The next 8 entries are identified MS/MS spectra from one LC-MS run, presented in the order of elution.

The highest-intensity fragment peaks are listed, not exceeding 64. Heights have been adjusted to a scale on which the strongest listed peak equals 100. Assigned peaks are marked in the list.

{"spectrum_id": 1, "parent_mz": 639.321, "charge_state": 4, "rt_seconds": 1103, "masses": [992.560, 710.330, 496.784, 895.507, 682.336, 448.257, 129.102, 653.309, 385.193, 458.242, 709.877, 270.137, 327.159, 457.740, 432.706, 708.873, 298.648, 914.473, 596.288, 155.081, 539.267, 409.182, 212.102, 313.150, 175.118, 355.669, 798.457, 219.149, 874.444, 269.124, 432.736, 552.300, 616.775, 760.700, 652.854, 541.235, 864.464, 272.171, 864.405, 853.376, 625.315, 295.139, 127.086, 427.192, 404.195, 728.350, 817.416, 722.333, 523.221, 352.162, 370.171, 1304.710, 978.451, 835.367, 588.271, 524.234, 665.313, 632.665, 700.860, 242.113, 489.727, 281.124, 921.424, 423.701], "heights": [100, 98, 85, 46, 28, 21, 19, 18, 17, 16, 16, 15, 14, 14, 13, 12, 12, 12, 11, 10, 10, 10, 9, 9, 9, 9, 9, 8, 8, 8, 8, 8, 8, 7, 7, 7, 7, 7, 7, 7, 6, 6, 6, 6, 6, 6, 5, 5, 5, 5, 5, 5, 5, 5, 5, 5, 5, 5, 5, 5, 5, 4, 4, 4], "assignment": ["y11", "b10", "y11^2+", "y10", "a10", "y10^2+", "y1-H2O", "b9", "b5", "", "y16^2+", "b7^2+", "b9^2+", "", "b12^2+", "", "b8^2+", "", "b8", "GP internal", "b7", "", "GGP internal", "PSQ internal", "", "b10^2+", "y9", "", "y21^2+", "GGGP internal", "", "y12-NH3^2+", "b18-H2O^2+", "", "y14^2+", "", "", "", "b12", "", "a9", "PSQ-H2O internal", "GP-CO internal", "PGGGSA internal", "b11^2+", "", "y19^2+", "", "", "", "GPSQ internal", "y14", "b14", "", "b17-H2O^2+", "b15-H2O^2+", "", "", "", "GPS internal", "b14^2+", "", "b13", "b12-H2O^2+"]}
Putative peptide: RGGGGPGGGGPGGGSAGGPSQPPGGGGPGIRK (0.90)
Intensity explained: 80% | Bond coverage: 14 of 31

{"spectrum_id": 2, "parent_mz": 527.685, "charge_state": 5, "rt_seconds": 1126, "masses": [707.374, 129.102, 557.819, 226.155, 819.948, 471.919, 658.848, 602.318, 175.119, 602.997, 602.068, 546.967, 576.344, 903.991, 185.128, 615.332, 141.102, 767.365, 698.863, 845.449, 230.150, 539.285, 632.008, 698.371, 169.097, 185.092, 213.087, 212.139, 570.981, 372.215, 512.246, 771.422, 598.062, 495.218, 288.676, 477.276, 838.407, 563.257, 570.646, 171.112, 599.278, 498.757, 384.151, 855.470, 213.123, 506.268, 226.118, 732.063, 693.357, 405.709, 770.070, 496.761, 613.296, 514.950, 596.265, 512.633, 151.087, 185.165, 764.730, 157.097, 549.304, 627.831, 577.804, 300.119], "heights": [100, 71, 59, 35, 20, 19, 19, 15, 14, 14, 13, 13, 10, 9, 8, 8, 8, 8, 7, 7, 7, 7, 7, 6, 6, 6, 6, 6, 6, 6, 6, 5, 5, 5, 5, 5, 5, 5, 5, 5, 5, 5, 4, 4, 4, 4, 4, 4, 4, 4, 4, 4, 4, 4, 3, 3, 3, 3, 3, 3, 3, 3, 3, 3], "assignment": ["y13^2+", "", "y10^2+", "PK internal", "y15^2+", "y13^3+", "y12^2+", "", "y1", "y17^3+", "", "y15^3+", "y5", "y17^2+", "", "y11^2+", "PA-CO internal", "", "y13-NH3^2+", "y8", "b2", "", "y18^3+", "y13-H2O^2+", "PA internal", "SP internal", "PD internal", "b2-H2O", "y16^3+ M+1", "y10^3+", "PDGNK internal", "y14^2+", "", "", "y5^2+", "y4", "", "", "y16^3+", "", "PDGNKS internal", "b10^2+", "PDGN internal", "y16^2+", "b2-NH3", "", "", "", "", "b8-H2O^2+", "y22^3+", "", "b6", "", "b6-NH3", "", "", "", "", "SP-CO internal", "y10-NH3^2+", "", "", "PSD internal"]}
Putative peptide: KTPDGNKSPAPKPSDLRPGDVSSKR (0.99)
Intensity explained: 71% | Bond coverage: 16 of 24

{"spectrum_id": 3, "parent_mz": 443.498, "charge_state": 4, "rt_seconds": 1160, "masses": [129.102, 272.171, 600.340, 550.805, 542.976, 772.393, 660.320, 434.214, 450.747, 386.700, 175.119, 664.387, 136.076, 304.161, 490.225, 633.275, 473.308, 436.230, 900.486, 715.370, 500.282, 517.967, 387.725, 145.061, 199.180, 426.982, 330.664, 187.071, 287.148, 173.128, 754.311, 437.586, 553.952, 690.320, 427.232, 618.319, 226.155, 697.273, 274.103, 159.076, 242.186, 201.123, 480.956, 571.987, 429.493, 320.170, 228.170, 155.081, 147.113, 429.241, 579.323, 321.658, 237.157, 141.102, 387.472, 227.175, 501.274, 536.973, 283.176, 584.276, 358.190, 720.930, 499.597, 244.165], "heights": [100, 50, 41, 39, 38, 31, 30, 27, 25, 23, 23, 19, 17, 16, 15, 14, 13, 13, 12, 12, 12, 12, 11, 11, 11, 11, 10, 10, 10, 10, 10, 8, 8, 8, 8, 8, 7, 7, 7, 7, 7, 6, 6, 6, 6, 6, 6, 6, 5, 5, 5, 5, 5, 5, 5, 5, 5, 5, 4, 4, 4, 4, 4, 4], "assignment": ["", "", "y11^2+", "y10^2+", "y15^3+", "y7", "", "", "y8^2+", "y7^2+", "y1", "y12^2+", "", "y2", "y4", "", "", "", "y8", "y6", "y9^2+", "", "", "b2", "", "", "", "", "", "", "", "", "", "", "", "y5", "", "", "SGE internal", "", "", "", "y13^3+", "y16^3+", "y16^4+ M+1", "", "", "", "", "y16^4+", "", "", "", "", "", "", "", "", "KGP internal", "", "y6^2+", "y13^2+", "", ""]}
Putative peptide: GSGELKVTVKGPKGEER (0.99)
Intensity explained: 42% | Bond coverage: 14 of 16

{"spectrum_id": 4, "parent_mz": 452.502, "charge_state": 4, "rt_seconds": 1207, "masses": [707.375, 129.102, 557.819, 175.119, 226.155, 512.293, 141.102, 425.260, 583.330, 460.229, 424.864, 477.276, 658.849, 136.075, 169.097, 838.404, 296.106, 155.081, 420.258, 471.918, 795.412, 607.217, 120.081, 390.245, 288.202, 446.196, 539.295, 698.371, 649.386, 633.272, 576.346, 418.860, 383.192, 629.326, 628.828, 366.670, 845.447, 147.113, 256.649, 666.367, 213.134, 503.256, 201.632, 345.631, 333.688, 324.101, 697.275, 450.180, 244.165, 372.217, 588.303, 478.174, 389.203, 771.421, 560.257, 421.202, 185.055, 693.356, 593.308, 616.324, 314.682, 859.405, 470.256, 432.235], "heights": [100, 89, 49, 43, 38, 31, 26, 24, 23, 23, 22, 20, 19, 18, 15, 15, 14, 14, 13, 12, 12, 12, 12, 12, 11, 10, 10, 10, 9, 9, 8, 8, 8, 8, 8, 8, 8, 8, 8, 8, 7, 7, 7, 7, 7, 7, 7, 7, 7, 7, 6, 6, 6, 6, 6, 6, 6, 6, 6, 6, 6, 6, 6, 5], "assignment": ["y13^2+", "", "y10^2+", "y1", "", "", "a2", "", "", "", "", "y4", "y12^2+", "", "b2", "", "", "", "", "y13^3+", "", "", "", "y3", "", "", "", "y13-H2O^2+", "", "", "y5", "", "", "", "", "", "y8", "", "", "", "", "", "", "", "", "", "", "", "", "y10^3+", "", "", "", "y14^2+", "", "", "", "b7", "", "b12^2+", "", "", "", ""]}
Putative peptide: PAPKPSDLRPGDVSSKR (0.99)
Intensity explained: 37% | Bond coverage: 10 of 16

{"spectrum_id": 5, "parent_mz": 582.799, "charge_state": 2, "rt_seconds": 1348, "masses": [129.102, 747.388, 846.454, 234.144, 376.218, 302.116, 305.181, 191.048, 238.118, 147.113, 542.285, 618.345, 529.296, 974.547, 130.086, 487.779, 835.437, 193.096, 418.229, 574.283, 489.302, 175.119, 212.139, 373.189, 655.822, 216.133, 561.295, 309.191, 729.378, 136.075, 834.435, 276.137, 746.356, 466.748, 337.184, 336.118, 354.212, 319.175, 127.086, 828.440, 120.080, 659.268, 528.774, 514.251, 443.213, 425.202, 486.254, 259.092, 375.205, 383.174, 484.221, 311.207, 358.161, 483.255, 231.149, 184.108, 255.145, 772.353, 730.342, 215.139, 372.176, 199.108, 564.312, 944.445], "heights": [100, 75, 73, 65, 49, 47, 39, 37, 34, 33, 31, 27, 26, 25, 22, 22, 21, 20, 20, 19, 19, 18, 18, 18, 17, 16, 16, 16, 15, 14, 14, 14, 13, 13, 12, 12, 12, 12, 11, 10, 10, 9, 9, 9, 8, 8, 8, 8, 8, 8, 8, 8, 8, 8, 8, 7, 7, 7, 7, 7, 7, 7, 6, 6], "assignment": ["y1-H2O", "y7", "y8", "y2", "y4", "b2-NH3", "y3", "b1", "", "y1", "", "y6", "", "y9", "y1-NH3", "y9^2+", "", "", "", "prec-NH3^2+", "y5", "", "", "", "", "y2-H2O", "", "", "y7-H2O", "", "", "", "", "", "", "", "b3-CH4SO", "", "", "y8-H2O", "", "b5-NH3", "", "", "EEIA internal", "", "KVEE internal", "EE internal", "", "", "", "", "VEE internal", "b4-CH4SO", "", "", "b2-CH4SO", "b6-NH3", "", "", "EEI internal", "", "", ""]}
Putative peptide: (carb)-M(ox)KVEEIAASK (0.99)
Intensity explained: 61% | Bond coverage: 9 of 9

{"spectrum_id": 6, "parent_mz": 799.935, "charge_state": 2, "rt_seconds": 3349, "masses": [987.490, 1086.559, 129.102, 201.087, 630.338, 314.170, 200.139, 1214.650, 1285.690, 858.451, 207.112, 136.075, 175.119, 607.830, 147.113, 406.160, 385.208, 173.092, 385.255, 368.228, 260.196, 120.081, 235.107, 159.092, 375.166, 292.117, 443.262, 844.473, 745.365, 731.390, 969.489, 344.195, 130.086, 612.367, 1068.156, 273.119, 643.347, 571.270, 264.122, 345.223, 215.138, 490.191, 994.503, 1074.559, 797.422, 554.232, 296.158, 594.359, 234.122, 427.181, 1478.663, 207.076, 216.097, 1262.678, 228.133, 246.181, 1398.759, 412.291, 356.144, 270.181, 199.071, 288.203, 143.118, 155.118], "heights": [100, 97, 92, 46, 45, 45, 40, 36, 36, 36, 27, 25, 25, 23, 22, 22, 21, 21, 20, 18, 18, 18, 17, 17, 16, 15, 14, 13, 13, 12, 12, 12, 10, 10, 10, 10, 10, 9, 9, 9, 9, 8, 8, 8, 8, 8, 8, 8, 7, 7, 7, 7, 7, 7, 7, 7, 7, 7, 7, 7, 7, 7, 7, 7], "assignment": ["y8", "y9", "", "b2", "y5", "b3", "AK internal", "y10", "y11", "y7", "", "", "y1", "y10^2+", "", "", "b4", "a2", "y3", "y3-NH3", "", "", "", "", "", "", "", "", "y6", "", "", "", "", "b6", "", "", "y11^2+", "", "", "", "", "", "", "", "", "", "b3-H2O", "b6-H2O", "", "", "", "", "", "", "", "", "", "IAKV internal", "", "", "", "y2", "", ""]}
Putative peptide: AEIAKVELDNMPLR (0.99)
Intensity explained: 55% | Bond coverage: 11 of 13

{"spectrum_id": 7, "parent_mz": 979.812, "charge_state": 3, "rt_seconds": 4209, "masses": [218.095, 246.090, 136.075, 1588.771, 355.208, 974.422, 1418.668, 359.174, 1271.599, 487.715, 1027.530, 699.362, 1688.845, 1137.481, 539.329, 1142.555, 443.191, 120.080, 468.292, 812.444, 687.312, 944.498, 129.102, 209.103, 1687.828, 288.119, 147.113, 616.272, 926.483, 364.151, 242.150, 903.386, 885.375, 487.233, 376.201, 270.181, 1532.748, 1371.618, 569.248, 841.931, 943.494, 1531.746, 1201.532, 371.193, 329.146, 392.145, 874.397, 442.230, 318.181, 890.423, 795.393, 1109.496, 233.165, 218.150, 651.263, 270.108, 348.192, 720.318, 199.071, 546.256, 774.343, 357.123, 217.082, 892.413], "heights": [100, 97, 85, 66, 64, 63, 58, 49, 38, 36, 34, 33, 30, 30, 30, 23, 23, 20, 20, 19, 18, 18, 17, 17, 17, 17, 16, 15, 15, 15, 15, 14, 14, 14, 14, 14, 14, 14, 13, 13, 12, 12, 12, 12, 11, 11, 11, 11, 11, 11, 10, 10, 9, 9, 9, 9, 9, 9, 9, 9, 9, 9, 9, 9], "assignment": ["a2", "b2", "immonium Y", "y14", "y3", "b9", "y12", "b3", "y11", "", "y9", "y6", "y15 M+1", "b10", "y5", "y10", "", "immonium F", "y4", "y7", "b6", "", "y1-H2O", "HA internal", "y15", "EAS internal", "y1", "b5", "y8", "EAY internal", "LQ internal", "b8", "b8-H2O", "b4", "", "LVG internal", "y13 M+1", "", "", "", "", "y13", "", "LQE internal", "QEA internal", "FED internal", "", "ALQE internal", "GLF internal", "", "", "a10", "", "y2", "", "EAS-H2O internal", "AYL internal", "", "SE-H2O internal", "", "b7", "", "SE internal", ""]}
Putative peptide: (carb)-MALQEASEAYLVGLFEDTNLC(cam)AIHAK (0.99)
Intensity explained: 84% | Bond coverage: 24 of 25

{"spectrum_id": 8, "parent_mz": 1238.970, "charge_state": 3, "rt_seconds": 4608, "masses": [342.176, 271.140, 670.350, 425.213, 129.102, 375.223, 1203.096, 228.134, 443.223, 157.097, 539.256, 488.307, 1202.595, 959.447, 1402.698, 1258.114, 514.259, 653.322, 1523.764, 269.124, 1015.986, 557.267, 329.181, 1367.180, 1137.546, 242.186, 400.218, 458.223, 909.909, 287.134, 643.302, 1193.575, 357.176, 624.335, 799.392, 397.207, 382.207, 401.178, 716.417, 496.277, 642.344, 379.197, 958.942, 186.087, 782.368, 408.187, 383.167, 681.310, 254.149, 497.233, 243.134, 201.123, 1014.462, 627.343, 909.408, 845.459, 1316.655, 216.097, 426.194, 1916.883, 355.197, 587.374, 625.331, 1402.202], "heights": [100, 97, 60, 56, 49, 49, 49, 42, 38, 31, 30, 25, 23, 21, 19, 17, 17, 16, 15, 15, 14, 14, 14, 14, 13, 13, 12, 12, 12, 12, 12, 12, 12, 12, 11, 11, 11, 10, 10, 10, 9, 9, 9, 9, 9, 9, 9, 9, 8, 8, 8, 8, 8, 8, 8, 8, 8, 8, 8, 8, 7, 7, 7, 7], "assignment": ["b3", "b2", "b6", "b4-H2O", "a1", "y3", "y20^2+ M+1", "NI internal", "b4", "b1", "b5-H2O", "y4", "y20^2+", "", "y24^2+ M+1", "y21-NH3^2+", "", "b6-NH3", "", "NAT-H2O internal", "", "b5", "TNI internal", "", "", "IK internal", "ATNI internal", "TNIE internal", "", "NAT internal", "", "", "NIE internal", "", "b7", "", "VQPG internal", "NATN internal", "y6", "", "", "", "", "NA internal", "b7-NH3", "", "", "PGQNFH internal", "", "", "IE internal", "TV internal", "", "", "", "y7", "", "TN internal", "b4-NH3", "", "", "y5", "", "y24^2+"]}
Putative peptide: (carb)-LNATNIELATVQPGQNFHMFTKEELEEVIKDI (0.90)
Intensity explained: 77% | Bond coverage: 14 of 31

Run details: The sample was prepared from Homo sapiens. The data were collected using HCD fragmentation.